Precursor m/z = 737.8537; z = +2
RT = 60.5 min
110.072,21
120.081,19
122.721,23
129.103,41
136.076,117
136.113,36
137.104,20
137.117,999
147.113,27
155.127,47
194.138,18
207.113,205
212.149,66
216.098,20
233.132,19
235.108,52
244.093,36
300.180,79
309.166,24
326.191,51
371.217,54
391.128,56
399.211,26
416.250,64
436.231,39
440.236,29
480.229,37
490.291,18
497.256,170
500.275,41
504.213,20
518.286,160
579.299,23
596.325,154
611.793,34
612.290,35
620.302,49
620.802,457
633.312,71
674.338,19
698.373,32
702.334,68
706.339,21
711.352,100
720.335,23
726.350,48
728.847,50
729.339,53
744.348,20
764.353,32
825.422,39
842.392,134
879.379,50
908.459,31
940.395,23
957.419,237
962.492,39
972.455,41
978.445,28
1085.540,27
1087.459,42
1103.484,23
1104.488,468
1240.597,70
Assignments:
155.127  y1
212.149  y2
326.191  y3
440.236  y4
497.256  y5
596.325  y6
711.352  y7
842.392  y8
957.419  y9
1104.488  y10
1240.597  y11
620.802  y11++
702.334  y12++
235.108  b2
371.217  b3
518.286  b4
633.312  b5
764.353  b6
879.379  b7
978.445  b8
137.117  y1-H2O
194.138  y2-H2O
309.166  y3-NH3
480.229  y5-NH3
579.299  y6-NH3
940.395  y9-NH3
1087.459  y10-NH3
611.793  y11-H2O++
612.290  y11-NH3++
500.275  b4-H2O
207.113  a2
490.291  a4
728.847  p-H2O++
729.339  p-NH3++
300.180  internal-YK[+8.0142]
399.211  internal-K[+8.0142]FD
120.081  Imm-F
136.076  Imm-Y
Top hit: AYK[+8.0142]FDMDVGNNGK[+8.0142], firm
Calculated monoisotopic mass: 1473.6893 Da; Error: +2.4 ppm; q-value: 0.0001; Protein's organism: Drosophila melanogaster

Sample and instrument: organism=Drosophila melanogaster. Sample conditions: strain: S2R+; material: cells; silac mix: Hakai knockdown (heavy) vs lacZ control knockdown (light), forward. The protease here was trypsin. These are HCD spectra acquired on Q Exactive Plus.